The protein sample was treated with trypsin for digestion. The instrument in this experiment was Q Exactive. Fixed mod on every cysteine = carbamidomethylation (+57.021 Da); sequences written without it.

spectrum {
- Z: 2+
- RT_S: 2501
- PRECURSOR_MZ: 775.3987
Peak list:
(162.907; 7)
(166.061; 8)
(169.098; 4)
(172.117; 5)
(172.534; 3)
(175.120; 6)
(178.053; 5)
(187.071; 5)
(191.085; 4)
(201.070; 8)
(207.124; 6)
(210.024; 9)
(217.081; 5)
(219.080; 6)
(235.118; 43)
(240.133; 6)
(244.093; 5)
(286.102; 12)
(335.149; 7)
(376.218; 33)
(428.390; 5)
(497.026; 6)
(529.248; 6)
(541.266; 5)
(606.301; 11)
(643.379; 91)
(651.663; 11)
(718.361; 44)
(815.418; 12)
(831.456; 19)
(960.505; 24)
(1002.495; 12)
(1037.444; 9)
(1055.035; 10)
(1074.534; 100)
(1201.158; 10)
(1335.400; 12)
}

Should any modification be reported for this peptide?
The answer is no.

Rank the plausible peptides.
AGLPHNEIAAQICR (confidence 99%)

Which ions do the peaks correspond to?
1074.534 [y9], 718.361 [y6], 960.505 [y8], 831.456 [y7], 815.418 [b8-17], 606.301 [y10(2+)], 335.149 [y2], 529.248 [y9-17(2+)], 175.120 [y1]